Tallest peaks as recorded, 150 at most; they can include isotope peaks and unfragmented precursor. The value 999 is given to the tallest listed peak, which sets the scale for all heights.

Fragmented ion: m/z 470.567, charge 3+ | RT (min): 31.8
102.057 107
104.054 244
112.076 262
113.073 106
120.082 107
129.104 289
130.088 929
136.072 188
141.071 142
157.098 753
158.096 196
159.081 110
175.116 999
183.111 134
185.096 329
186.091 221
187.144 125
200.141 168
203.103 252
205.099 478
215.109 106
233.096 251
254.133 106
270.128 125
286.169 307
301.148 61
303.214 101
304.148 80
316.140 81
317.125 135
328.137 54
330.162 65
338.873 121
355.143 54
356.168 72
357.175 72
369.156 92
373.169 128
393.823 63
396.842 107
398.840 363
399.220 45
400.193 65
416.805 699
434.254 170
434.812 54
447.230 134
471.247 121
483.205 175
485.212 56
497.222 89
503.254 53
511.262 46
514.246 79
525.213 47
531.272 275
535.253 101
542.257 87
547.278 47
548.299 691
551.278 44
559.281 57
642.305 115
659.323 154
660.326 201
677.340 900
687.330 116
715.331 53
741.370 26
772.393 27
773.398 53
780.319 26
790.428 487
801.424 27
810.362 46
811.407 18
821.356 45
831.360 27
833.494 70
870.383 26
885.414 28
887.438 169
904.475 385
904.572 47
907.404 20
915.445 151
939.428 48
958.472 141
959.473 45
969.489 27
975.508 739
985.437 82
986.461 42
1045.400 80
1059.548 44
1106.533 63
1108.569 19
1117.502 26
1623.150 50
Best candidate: TTTMANIENMKR
How sure: near certain
Not ruled out: none found
Modifications: none | Monoisotopic mass: 1408.6803 Da | Matched intensity: 39% | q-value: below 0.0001 | Organism: Corynebacterium glutamicum | Observed mass: 1408.679 Da | Order not fixed by the main ion series: none
Interpreted peaks: 175.116 = y1 | 677.340 = y5 | 975.508 = y8 | 548.299 = y4 | 790.428 = y6 | 904.475 = y7 | 531.272 = y4-NH3 | 203.103 = b2 | 104.054 = immonium M | 660.326 = y5-NH3 | 434.254 = y3 | 887.438 = y7-NH3 | 659.323 = y5-H2O | 958.472 = y8-NH3 | 317.125 = int(MAN) | 303.214 = y2 | 304.148 = b3 | 357.175 = int(NIE) | 330.162 = y5-H2O^2+ | 1106.533 = y9 | 715.331 = b7-H2O | 773.398 = y6-NH3 | 959.473 = y8-NH3 iso1

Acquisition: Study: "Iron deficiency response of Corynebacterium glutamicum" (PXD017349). Source species: Corynebacterium glutamicum ATCC 13032. Sample details: strain: ATCC 13032; genotype: wild type; material: cells; medium: glucose minimal medium; time: late exponential phase; treatment: regular iron; dose: 36 µM iron. The protease here was trypsin. Note that the instrument was TripleTOF 6600.